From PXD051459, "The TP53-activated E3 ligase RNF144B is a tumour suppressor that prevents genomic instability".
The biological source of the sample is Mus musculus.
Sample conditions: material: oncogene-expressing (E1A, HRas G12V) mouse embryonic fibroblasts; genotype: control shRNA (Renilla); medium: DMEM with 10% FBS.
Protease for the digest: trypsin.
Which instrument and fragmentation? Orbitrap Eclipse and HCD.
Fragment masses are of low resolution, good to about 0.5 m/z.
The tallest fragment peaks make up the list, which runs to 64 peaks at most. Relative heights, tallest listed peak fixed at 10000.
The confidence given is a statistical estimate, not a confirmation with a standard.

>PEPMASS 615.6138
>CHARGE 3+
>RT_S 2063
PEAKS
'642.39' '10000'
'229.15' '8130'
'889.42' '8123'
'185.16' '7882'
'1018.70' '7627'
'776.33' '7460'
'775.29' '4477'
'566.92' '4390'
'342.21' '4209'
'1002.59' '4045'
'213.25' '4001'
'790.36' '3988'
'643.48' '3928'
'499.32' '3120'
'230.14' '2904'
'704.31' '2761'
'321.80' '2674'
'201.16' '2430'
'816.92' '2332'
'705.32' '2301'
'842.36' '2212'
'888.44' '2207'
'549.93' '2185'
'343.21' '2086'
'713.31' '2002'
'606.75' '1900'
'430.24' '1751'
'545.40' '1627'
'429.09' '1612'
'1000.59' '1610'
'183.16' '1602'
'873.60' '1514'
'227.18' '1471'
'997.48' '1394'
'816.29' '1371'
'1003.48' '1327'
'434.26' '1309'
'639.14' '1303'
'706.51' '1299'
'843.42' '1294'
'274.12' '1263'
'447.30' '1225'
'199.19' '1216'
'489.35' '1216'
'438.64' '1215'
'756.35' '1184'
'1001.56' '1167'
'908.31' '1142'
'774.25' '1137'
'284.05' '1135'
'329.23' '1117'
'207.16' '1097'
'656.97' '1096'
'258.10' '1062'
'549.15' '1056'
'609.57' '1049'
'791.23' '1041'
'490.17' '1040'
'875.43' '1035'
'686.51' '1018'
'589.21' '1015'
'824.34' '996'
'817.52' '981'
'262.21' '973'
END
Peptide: LC[Carbamidomethyl]C[Carbamidomethyl]PATATQEAPGPESR - 0.90
Elemental formula: C74H121N23O28S2
Precursor mass error: +0.2 ppm
Matched intensity: 22%
Observed mass: 1843.820 Da
Matched peaks:
| m/z | ion |
|---|---|
| 262.21 | y2 |
| 274.12 | b2 |
| 321.80 | y6²⁺ |
| 434.26 | b3 |
| 545.40 | y5 |
| 566.92 | b10²⁺ |
| 642.39 | y6 |
| 643.48 | y6 isotope |
| 713.31 | y7 |
| 756.35 | b7-H2O |
| 774.25 | b7 |
| 842.36 | y8 |
| 843.42 | y8 isotope |
| 875.43 | b8 |